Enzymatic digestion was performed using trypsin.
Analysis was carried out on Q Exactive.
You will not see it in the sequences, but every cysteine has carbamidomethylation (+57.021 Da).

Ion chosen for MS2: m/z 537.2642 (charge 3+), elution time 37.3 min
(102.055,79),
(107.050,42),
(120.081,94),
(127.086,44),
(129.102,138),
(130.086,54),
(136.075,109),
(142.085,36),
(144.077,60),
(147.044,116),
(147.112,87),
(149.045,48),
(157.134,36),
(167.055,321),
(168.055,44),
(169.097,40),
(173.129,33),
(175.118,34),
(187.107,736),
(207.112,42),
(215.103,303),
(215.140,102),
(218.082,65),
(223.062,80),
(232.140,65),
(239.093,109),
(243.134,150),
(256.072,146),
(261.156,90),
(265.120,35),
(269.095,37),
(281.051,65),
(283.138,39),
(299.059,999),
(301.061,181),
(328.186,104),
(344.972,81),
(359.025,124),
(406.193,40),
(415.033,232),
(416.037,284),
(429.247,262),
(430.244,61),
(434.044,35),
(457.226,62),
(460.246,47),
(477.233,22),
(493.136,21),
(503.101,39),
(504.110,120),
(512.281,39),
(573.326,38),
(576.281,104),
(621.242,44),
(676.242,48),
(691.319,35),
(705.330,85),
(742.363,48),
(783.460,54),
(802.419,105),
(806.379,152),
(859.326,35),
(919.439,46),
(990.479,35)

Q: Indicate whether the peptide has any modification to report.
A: Yes; oxidation on M10.

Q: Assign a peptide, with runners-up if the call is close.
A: {"DVIEYALTEM(ox)PANK": 0.99}

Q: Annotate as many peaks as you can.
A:
mz,ion
102.055,imm E
129.102,y1-H2O
130.086,y1-NH3
136.075,imm Y
147.112,y1
187.107,a2
215.103,b2
261.156,y2
283.138,int PAN
328.186,b3
429.247,y4
457.226,b4
477.233,int IEYA
512.281,y5-CH4SO
576.281,y5
691.319,b6
705.330,y6
806.379,y7
919.439,y8
990.479,y9

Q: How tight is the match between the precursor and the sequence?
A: The theoretical m/z is 537.2641, which gives an error of +0.2 ppm.

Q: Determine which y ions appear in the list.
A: y1, y2, y4, y5, y6, y7, y8 and y9.

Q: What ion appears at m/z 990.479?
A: The ion y9 accounts for m/z 990.479: the last 9 residues (ALTEMPANK), charge 1+.

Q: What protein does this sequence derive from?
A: Cortical fragment-lytic enzyme (sleL, P37531), residues 302 to 315 (not unique: other genes encoding it, 1).